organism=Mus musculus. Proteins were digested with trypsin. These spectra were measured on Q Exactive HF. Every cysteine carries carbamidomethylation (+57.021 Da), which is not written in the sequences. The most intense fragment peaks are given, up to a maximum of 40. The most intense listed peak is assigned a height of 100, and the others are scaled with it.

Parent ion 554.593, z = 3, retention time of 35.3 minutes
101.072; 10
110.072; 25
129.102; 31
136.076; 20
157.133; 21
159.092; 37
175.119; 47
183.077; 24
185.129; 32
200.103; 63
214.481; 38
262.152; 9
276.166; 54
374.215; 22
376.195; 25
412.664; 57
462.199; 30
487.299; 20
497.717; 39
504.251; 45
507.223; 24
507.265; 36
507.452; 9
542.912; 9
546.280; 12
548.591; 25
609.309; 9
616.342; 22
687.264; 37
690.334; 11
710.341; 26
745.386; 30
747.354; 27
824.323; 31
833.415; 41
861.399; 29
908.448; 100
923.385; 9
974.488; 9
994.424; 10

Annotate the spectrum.
101.072 a1, 159.092 imm. W, 175.119 y1, 262.152 y2, 376.195 y3, 504.251 y4, 548.591 p-H2O^3+, 609.309 y10^2+, 690.334 y5, 710.341 y12^2+, 747.354 y6, 861.399 y7, 974.488 y8

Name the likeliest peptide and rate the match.
QNSDDKLNGWQNSR
Estimated probability: 99%